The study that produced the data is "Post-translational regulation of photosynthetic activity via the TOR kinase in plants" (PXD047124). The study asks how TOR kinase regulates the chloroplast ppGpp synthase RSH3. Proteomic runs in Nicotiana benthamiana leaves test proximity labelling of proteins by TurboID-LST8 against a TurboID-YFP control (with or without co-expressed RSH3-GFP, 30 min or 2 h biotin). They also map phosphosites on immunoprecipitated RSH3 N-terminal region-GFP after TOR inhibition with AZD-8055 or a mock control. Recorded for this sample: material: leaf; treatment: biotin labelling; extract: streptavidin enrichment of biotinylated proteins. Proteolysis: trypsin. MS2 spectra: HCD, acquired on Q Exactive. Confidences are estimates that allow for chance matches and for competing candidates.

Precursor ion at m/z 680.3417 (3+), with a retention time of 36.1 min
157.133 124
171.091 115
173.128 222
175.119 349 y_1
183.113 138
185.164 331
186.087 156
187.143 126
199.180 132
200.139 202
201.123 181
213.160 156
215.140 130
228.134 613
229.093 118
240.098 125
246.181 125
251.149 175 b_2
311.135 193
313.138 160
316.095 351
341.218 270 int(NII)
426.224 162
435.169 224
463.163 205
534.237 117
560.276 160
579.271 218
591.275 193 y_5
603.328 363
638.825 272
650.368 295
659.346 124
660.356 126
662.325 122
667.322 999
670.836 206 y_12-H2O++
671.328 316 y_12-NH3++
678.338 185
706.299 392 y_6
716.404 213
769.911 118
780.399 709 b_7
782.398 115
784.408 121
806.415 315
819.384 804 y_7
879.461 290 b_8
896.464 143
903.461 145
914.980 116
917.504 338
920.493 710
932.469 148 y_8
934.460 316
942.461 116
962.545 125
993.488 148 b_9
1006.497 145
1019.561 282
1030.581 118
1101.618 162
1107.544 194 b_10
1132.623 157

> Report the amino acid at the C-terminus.
Arginine, written R.

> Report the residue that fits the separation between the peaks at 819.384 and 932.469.
Between the peaks lies a gap of 113.085, matching leucine or isoleucine (L/I), for which the residue mass is 113.084.

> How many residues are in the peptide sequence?
18 amino acid residues.

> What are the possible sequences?
LHLSDDVVNNIIDEDTAR
How sure: 0.99

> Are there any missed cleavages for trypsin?
There are none.

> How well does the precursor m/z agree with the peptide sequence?
The calculated m/z equals 680.3395; accordingly, the error equals +3.2 ppm.

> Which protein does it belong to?
Retrovirus-related Pol polyprotein from transposon TNT 1-94 (P10978, Nicotiana tabacum), residues 65 to 82.